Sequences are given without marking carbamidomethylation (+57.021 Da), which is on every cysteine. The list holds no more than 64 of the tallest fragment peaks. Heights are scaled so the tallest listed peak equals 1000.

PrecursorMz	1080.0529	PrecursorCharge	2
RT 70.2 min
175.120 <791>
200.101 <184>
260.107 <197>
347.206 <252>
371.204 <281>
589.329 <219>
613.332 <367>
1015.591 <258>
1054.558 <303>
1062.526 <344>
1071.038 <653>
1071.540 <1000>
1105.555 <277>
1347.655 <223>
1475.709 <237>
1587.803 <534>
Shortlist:
1. VRDLEAQLESQATELETAR (good)
Molecular formula: C89H151N27O35
Calculated mass: 2158.0866 Da
Precursor mass error: +2.2 ppm
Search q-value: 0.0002
Source protein: Response regulator FrzS (frzS, Q1D4U9)
Location: 311-329
Precursor neutral mass: 2158.091 Da
Residues the ladder does not order: V1-D3, L4-E5, A6-Q7, L8-E9, S10-E14, L15-E16, T17-A18
Fragment assignments:
1071.540,p-NH3++
175.120,y1
1071.038,p-H2O++
613.332,b5
1054.558,b9
371.204,b3
1105.555,y10
347.206,y3
1347.655,y12
589.329,y5

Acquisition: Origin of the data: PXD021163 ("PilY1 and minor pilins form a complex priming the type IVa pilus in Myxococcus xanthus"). Species: Myxococcus xanthus DK 1622. Sample details: strain: DK1622 derivative. The protease used was trypsin. Instrument | Q Exactive.